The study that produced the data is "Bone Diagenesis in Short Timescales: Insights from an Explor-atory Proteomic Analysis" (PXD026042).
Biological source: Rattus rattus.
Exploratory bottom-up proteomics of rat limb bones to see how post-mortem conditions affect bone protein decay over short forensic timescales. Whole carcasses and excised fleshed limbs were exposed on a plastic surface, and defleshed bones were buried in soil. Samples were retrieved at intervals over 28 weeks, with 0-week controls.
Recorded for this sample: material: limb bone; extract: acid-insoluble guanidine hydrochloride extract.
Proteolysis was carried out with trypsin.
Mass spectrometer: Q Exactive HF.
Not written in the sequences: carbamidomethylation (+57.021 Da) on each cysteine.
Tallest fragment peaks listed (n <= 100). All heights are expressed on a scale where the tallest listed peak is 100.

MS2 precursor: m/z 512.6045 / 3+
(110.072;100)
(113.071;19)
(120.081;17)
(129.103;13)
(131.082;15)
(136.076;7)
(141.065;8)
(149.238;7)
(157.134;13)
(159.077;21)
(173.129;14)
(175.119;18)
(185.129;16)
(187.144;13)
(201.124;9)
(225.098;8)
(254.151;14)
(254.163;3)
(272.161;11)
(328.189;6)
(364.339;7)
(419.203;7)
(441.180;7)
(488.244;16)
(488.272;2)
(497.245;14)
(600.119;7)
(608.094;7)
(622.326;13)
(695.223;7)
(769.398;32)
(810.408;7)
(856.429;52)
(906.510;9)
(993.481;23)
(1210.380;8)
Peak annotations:
175.119: y1
622.326: y5
769.398: y6
856.429: y7
993.481: y8
497.245: y8(2+)
159.077: b2
272.161: b3
419.203: y3-NH3
488.244: y8-H2O(2+)
141.065: b2-H2O
254.151: b3-H2O
131.082: a2
157.134: internal LA-CO
173.129: internal SI-CO
185.129: internal LA
201.124: internal SI
225.098: internal HS
110.072: immonium H
120.081: immonium F
Call: GTLASIHSFSVNFR
Probability correct: 0.99
PTMs: none
Chemical formula: C69H106N20O20
Precursor mass error: +1.6 ppm
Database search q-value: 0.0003
Stretches of unproven order: G1-T2, A4-I6, S10-F13